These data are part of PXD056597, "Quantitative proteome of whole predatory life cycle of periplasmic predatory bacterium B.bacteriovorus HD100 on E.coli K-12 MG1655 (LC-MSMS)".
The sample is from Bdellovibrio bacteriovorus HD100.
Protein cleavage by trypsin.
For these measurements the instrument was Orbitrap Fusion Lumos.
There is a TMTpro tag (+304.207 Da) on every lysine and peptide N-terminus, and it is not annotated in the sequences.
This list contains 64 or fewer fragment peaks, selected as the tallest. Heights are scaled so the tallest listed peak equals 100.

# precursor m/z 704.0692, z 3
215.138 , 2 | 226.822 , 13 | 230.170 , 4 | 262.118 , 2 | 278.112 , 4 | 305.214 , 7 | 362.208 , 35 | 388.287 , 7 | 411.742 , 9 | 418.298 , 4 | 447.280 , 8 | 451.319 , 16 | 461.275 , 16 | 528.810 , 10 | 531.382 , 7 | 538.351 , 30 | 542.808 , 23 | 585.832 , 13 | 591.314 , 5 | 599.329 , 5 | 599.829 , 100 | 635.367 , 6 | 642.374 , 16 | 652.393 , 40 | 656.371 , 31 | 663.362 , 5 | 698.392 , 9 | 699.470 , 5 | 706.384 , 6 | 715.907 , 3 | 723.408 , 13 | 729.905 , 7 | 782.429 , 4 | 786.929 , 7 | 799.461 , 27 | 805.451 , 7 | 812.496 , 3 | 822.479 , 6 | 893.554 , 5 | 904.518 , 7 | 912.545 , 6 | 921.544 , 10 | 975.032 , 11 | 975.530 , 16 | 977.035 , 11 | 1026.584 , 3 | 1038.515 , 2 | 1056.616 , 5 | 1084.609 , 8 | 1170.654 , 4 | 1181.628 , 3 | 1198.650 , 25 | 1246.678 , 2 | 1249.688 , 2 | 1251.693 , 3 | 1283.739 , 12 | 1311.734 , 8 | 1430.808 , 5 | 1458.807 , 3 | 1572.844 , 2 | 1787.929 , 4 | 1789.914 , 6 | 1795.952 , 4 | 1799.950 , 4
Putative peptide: RFDVVYNLFNSK
Probability correct: 99%
Elemental formula: C86[13C]14H154N20[15N]4O25
Theoretical neutral mass: 2109.1868 Da
Precursor mass error: -0.5 ppm
From protein: NADH-quinone oxidoreductase subunit C/D (nuoC, Q6MIR5)
Location: 68-79
Protein's organism: Bdellovibrio bacteriovorus
Neutral mass: 2109.186 Da
Order taken from the database: R1-D3
Fragment matches:
451.32 y(1)
538.35 y(2)
652.39 y(3)
799.46 y(4)
912.55 y(5)
1026.58 y(6)
723.41 b(3)
362.21 b(3)++
822.48 b(4)
411.74 b(4)++
921.54 b(5)
461.28 b(5)++
1084.61 b(6)
542.81 b(6)++
1198.65 b(7)
599.83 b(7)++
1311.73 b(8)
656.37 b(8)++
1458.81 b(9)
729.91 b(9)++
1572.84 b(10)
786.93 b(10)++
635.37 y(3)-NH3
782.43 y(4)-NH3
706.38 b(3)-NH3
805.45 b(4)-NH3
904.52 b(5)-NH3
1181.63 b(7)-NH3
591.31 b(7)-NH3++
893.55 a(5)
1056.62 a(6)
1170.65 a(7)
1283.74 a(8)
1430.81 a(9)
698.39 prec-NH3+++
262.12 int FN
278.11 int YN
305.21 cleaved tag